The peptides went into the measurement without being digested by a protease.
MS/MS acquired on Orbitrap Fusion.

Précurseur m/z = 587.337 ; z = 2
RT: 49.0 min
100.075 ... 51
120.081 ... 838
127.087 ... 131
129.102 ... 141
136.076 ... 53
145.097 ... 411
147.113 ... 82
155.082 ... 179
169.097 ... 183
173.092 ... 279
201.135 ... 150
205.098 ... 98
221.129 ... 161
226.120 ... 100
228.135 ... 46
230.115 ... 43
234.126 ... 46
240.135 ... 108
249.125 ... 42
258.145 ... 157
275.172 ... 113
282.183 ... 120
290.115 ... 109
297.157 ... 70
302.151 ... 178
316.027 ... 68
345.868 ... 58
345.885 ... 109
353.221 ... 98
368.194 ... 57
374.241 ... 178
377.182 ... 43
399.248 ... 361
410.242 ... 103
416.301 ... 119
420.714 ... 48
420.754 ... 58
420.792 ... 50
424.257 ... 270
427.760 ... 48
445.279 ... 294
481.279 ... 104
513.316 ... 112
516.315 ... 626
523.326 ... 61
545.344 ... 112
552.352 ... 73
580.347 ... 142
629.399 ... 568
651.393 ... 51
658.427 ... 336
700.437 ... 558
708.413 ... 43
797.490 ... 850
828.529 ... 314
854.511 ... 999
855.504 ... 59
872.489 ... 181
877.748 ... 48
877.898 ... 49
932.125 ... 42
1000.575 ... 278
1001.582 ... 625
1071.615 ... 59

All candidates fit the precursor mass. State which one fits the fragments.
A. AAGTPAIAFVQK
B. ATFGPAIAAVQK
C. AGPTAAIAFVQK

It is B, ATFGPAIAAVQK. b and y ions with a match: 4 for A, 14 for B and 6 for C.

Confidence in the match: confident, 99%
Fragment ions: 147.113 -> y_1 +K | 275.172 -> y_2 +Q | 374.241 -> y_3 +V | 445.279 -> y_4 +A | 516.315 -> y_5 +A | 629.399 -> y_6 +I | 700.437 -> y_7 +A | 797.490 -> y_8 +P | 399.248 -> y_8²⁺ | 854.511 -> y_9 +G | 427.760 -> y_9²⁺ | 1001.582 -> y_10 +F | 173.092 -> b_2 +AT | 377.182 -> b_4 +FG | 129.102 -> y_1-H2O | 258.145 -> y_2-NH3 | 155.082 -> b_2-H2O | 302.151 -> b_3-H2O | 145.097 -> a_2 | 169.097 -> int. PA | 205.098 -> int. FG | 221.129 -> int. TF-CO | 226.120 -> int. GPA | 228.135 -> int. VQ | 249.125 -> int. TF | 282.183 -> int. PAI | 353.221 -> int. PAIA | 424.257 -> int. PAIAA | 523.326 -> int. PAIAAV | 120.081 -> immonium F